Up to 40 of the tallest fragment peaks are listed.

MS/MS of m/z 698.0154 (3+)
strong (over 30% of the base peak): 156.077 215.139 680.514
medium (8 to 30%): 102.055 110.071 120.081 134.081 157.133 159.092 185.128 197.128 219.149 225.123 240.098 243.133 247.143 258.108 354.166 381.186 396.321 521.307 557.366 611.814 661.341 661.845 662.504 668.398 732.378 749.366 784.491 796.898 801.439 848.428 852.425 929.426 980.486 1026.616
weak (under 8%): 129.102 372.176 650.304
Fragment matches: 156.077 [y1+], 381.186 [y3+], 980.486 [y8+], 611.814 [y10++], 661.341 [y11++], 732.378 [y13++], 796.898 [y14++], 243.133 [b2+], 372.176 [b3+], 240.098 [y4-NH3++], 225.123 [b2-H2O+], 354.166 [b3-H2O+], 852.425 [b8-H2O+], 102.055 [a1+], 215.139 [a2+], 258.108 [int. EQ], 110.071 [immonium H], 661.845 [y11++ isotope]
Matches:
- EIEQEAAVELSQLRDPQH (prob. 0.99)
Mods: none
Chemical formula: C88H142N26O33
Monoisotopic mass: 2091.0233 Da
Error: +0.5 ppm
Explained intensity: 45%
Organism: Homo sapiens
Order not shown by the fragments: E1-I2, E9-L10, S11-D15, P16-Q17

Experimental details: The sample originates from Homo sapiens. Sample conditions: method: Q Exactive, LC-MS/MS. Fragment ions were generated by HCD.